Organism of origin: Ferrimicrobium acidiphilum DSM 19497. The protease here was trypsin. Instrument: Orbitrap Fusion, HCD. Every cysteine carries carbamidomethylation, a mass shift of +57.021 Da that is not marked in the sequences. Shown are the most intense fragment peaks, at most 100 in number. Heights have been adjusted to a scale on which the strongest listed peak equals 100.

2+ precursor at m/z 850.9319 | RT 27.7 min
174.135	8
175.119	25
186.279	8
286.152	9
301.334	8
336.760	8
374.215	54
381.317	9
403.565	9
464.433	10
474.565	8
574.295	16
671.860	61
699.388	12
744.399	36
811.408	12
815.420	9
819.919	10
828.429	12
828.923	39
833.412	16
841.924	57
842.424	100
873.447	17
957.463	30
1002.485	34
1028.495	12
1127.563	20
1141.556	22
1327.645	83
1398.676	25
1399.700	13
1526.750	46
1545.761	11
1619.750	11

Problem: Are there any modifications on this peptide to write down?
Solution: Yes. Modification entry: deamidation on Q8.

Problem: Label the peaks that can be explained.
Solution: 175.119 is y1 +R, 374.215 is y3 +AQ, 574.295 is y5 +AE, 744.399 is y7 +AV, 873.447 is y8 +E, 1002.485 is y9 +Q[+0.9840], 671.860 is y12²⁺ +ALR, 815.420 is y15²⁺ +TGE, 699.388 is b7, 828.429 is b8 +Q[+0.9840], 957.463 is b9 +E, 1028.495 is b10 +A, 1127.563 is b11 +V, 1327.645 is b13 +AE, 1398.676 is b14 +A, 1526.750 is b15 +Q, 286.152 is y2-NH3, 1141.556 is y10-NH3, 811.408 is b8-NH3, 841.924 is precursor-H2O²⁺, 842.424 is precursor-NH3²⁺

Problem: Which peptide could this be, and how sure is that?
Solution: ATGEALRQ[+0.9840]EAVAEAQR - very high, 99%

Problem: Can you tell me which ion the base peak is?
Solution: m/z 842.424 is due to precursor-NH3²⁺, that is, the whole peptide after loss of ammonia.

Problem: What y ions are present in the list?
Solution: y1, y3, y5, y7, y8, y9, y12 and y15.

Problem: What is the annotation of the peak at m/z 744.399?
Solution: m/z 744.399 is labelled y7, which refers to the last 7 residues (AVAEAQR), charge 1+.